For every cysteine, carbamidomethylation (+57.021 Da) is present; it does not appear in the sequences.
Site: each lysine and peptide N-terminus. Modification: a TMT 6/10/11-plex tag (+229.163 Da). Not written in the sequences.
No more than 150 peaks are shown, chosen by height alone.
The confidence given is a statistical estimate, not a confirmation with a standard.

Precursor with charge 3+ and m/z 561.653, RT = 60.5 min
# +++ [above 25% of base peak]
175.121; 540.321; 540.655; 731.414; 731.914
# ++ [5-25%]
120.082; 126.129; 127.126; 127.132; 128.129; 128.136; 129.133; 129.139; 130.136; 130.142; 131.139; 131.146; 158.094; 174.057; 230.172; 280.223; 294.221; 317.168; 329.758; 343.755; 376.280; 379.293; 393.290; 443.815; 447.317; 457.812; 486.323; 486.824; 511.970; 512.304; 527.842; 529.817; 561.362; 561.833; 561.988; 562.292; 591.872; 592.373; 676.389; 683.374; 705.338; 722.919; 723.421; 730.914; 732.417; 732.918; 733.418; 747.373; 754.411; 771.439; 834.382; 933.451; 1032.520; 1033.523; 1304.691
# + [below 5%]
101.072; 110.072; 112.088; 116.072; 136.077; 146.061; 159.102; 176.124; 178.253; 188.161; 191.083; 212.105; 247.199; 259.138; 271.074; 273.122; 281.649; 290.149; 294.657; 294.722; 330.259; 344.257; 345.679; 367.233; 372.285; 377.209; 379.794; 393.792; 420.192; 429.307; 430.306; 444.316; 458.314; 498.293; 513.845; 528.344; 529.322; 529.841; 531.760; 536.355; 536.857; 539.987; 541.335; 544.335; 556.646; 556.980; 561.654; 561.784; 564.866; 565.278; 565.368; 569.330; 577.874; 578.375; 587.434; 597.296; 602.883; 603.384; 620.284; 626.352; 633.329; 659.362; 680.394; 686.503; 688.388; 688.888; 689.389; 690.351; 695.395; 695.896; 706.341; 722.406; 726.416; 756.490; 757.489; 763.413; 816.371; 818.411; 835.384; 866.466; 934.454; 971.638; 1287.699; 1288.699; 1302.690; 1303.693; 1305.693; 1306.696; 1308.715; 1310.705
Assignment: KVVEGM[Oxidation]QFDR, probability 0.99
PTMs: oxidation on M6
Theoretical neutral mass: 1681.9227 Da
Intensity explained: 52%
Bonds covered: 8 of 9
Source protein: Chaperonin GroEL (groEL, B8FNT7)
Species: Desulfitobacterium hafniense
Cleavage: one end was not made by the enzyme
Stretches of unproven order: Q7-F8
Matched peaks:
101.072  Q immonium
112.088  R-NH3 immonium
120.082  F immonium
126.129  tag reporter
127.126  tag reporter
127.132  tag reporter
128.129  tag reporter
128.136  tag reporter
129.133  tag reporter
129.139  tag reporter
130.136  tag reporter
130.142  tag reporter
131.139  tag reporter
131.146  tag reporter
158.094  y1-NH3
175.121  y1
176.124  y1 M+1
230.172  cleaved tag
273.122  y2-NH3
290.149  y2
294.221  b1++
294.722  b1++ M+1
343.755  b2++
344.257  b2++ M+1
393.290  b3++
393.792  b3++ M+1
420.192  y3-NH3
457.812  b4++
458.314  b4++ M+1
486.323  b5++
486.824  b5++ M+1
540.321  p-CH4SO+++
540.655  p-CH4SO+++ M+1
561.654  p+++
561.988  p+++ M+1
565.278  y4
587.434  b1
686.503  b2
688.888  b8-NH3++
689.389  b8-NH3++ M+1
705.338  y6-CH4SO
706.341  y6-CH4SO M+1
834.382  y7-CH4SO
835.384  y7-CH4SO M+1
933.451  y8-CH4SO
934.454  y8-CH4SO M+1
971.638  b5
1032.520  y9-CH4SO
1033.523  y9-CH4SO M+1

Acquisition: Species: Desulfitobacterium hafniense DCB-2. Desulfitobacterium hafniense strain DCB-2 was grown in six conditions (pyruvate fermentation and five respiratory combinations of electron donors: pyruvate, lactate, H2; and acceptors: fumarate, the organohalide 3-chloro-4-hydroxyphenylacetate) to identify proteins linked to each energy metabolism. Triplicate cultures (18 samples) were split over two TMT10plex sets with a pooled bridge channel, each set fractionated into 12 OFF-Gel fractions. Experimental condition: strain: DCB-2; material: cells; extract: OFF-Gel peptide fraction; fraction: 07. The proteins had been digested by trypsin. Note that the data were acquired on Orbitrap Fusion Lumos with HCD fragmentation.